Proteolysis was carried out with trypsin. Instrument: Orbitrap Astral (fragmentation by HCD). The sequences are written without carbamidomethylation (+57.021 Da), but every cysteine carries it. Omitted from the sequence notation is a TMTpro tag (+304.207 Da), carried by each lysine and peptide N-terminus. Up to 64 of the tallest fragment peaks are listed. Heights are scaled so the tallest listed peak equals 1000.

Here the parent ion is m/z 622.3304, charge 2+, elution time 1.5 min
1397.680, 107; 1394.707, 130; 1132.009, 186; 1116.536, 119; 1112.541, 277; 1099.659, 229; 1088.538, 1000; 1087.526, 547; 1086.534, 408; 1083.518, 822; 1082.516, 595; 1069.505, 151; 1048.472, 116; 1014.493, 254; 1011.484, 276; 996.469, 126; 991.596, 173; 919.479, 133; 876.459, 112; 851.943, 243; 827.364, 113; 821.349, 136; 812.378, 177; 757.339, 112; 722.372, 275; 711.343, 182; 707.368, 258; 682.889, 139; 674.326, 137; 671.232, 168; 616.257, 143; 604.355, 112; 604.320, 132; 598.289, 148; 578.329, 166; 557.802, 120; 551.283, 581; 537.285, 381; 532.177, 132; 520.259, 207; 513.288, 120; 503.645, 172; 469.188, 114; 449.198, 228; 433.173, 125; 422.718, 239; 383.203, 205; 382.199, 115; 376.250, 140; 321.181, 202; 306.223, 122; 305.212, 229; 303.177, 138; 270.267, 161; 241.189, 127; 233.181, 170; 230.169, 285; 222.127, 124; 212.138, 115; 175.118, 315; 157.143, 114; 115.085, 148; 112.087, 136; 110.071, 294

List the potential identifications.
AMAEHAGPR
Assignment confidence: 0.95
Not ruled out: -

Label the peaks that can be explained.
y5 537.285, y1 175.118, H immonium 110.071, b4 707.368, b5++ 422.718, cleaved tag 305.212, y5-NH3 520.259, y4-NH3 383.203, b3 578.329, b1 376.250, R-NH3 immonium 112.087

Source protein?
Maestro heat-like repeat-containing protein family member 1 (MROH1, Q8NDA8), residues 1311 to 1319.